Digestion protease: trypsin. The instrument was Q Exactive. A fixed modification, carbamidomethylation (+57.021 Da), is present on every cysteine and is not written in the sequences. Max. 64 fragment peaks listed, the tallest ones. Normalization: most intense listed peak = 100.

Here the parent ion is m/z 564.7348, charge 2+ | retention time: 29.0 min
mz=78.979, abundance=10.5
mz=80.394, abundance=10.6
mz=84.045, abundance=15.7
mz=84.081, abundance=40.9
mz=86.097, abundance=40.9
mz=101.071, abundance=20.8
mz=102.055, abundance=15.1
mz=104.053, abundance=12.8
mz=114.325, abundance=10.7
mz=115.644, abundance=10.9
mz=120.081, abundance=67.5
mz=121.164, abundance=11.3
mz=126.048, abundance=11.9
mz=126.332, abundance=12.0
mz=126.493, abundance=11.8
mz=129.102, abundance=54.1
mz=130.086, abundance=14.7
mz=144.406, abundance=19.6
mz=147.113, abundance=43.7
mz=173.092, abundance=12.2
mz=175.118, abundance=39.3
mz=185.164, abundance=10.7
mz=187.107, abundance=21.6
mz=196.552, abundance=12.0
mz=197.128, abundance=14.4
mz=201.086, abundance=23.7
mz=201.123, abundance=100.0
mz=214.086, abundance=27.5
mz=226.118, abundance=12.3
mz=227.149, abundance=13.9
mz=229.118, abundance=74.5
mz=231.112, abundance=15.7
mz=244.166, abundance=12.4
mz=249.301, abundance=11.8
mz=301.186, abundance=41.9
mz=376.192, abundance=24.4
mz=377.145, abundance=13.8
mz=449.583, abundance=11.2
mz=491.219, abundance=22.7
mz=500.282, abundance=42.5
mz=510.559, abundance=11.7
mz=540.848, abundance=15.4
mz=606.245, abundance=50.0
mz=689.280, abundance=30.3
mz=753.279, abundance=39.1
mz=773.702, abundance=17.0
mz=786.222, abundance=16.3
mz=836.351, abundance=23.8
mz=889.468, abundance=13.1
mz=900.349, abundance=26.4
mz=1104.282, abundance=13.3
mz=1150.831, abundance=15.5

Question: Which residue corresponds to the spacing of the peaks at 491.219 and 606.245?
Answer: The peaks are 115.026 apart, matching aspartate (D) with residue mass 115.027.

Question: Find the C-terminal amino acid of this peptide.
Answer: The residue is arginine (R).

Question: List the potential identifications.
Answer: VEFM[Oxidation]DDSNR [almost certain, 99%]

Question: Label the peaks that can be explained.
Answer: 175.118 [y1], 491.219 [y4], 606.245 [y5], 377.145 [y6++], 900.349 [y7], 229.118 [b2], 753.279 [b6], 689.280 [y6-CH4SO], 836.351 [y7-CH4SO], 201.123 [a2], 84.045 [immonium E-H2O], 102.055 [immonium E], 104.053 [immonium M], 120.081 [immonium F]

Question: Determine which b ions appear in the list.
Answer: b2 and b6.